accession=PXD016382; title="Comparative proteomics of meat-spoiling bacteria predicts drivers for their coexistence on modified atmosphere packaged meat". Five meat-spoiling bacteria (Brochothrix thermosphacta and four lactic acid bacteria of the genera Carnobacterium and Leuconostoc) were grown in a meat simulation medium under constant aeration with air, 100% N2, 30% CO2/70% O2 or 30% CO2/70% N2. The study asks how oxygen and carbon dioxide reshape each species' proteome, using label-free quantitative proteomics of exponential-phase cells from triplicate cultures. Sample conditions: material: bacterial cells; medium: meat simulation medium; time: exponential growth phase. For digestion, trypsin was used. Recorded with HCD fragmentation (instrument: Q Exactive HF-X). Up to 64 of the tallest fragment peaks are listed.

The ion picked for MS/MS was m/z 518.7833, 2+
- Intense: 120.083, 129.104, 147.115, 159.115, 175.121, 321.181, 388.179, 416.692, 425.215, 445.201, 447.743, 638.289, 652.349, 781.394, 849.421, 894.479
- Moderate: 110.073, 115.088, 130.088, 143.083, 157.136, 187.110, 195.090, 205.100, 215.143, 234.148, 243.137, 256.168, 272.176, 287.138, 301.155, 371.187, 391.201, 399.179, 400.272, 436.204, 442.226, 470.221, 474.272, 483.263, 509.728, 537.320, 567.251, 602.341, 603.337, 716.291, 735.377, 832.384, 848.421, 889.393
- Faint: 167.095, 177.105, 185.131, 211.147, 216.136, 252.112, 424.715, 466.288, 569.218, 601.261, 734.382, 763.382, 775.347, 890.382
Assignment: AAIEDAYKR (secure, 99%)
Mods: none; Elemental formula: C45H73N13O15; Calculated monoisotopic mass: 1035.5349 Da; Bonds covered: 7 of 8; Measured neutral mass: 1035.552 Da
Labelled peaks:
175.12 y1
466.29 y3
537.32 y4
652.35 y5
781.39 y6
391.20 y6++
894.48 y7
447.74 y7++
483.26 y8++
143.08 b2
256.17 b3
763.38 y6-H2O
115.09 a2